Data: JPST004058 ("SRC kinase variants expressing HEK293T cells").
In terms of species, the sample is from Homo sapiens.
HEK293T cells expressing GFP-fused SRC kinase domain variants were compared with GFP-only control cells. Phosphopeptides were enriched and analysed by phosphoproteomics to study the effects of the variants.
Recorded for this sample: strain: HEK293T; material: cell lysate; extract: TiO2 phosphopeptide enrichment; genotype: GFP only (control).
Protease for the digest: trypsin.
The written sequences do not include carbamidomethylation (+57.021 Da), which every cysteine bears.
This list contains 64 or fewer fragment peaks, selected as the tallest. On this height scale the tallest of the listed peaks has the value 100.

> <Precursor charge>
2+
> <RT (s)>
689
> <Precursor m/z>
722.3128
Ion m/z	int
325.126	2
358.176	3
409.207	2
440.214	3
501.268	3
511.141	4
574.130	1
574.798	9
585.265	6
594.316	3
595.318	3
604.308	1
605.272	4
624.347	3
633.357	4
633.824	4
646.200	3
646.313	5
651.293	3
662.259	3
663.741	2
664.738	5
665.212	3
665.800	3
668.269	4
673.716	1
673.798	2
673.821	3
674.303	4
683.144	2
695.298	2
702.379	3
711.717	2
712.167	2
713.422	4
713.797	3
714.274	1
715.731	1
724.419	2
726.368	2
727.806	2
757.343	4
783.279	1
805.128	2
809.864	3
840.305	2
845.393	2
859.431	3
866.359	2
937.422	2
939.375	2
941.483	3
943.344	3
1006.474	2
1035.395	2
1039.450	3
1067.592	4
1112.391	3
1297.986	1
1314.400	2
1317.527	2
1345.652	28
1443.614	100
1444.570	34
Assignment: FQEAKGDS[Phospho]PQEK [probable]
PTMs: phosphorylation on S8; Molecular formula: C58H91N16O25P; Error: +2.2 ppm; Bond coverage: 5 of 11; From protein: Transcription factor A, mitochondrial (TFAM, Q00059); Position in protein: 170-181; Taxon: Homo sapiens; Precursor neutral mass: 1442.611 Da; Residues the ladder does not order: F1-E3, A4-K5, P9-K12
Fragment assignments:
501.268	y_4+
668.269	y_5+
783.279	y_6+
840.305	y_7+
1039.450	y_9+
604.308	b_5+
943.344	b_8+
941.483	y_9-H3PO4+
845.393	b_8-H3PO4+
713.797	parent-NH3++
1443.614	parent+